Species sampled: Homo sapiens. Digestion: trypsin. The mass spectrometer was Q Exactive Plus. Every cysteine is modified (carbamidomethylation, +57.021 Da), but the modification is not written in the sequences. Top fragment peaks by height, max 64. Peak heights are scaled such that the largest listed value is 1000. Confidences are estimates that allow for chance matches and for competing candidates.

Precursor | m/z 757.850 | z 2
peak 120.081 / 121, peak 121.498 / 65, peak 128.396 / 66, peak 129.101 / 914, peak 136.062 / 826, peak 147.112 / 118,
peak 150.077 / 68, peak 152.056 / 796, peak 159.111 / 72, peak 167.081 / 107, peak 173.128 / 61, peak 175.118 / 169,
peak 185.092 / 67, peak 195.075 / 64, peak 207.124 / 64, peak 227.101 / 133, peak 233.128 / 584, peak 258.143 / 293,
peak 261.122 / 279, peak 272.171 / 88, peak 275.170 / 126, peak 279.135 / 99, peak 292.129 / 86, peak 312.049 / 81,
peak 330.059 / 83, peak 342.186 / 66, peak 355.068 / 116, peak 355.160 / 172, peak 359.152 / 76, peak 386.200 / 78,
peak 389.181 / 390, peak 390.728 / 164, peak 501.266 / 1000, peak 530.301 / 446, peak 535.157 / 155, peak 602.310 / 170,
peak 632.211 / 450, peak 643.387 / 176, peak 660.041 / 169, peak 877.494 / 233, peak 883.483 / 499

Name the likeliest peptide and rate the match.
PYQY[Phospho]PALTPEQK (0.99)

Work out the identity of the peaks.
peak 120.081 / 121 ?, peak 121.498 / 65 ?, peak 128.396 / 66 ?, peak 129.101 / 914 y1-H2O, peak 136.062 / 826 ?, peak 147.112 / 118 y1,
peak 150.077 / 68 ?, peak 152.056 / 796 ?, peak 159.111 / 72 ?, peak 167.081 / 107 ?, peak 173.128 / 61 ?, peak 175.118 / 169 ?,
peak 185.092 / 67 ?, peak 195.075 / 64 ?, peak 207.124 / 64 ?, peak 227.101 / 133 int. PE, peak 233.128 / 584 a2, peak 258.143 / 293 y2-NH3,
peak 261.122 / 279 b2, peak 272.171 / 88 ?, peak 275.170 / 126 y2, peak 279.135 / 99 ?, peak 292.129 / 86 int. YQ, peak 312.049 / 81 ?,
peak 330.059 / 83 ?, peak 342.186 / 66 ?, peak 355.068 / 116 ?, peak 355.160 / 172 int. PEQ, peak 359.152 / 76 ?, peak 386.200 / 78 y3-H2O,
peak 389.181 / 390 b3, peak 390.728 / 164 ?, peak 501.266 / 1000 y4, peak 530.301 / 446 ?, peak 535.157 / 155 int. YQY[Phospho], peak 602.310 / 170 y5,
peak 632.211 / 450 b4, peak 643.387 / 176 ?, peak 660.041 / 169 ?, peak 877.494 / 233 ?, peak 883.483 / 499 y8

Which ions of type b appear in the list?
b2, b3 and b4.

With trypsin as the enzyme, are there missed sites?
Missed sites: 0.

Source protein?
Fructose-bisphosphate aldolase A (ALDOA, P04075), residues 2 to 13.

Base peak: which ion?
The identity of the m/z 501.266 peak is y4: the last 4 residues (PEQK), charge 1+.